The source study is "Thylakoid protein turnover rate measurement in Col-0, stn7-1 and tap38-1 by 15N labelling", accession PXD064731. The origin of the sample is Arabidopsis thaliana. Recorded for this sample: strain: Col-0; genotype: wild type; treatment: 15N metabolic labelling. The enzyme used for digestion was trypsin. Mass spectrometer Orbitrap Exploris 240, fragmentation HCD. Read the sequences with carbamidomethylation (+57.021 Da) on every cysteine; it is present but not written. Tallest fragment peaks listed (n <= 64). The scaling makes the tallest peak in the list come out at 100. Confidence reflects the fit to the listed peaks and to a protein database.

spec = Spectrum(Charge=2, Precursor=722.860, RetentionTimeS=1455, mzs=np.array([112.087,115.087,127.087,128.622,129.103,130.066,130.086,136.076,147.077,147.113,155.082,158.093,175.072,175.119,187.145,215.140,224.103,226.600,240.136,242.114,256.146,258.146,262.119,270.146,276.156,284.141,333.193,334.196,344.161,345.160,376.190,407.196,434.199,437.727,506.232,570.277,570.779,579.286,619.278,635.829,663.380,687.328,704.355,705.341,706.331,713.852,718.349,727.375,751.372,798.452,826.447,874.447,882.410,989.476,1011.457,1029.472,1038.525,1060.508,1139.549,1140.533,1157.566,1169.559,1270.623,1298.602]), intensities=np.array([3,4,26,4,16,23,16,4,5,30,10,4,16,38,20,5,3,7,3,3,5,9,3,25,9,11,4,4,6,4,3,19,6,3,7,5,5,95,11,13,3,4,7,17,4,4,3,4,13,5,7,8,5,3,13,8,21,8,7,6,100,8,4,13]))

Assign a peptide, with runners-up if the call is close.
SSIPADRVPDMEK - 99%

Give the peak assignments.
y1 147.11
y2 276.16
y3 407.20
y5 619.28
y6 718.35
y7 874.45
y7++ 437.73
y8 989.48
y9 1060.51
y10 1157.57
y10++ 579.29
y11++ 635.83
b2 175.07
b7 727.38
b8 826.45
b10 1038.53
b11 1169.56
b12 1298.60
y1-H2O 129.10
y1-NH3 130.09
y2-H2O 258.15
y10-H2O 1139.55
y10-NH3 1140.53
y10-H2O++ 570.28
y10-NH3++ 570.78
b3-H2O 270.15
a2 147.08
a8 798.45
p-H2O++ 713.85
R-NH3 immonium 112.09

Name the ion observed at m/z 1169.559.
The ion at m/z 1169.559 is b11, corresponding to the first 11 residues (SSIPADRVPDM), charge 1+.

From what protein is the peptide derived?
Cytochrome b6-f complex iron-sulfur subunit, chloroplastic (petC, Q9ZR03), residues 52 to 64 (not unique: other genes encoding it, 1).

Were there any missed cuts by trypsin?
Missed cleavage count: 1; located after R7.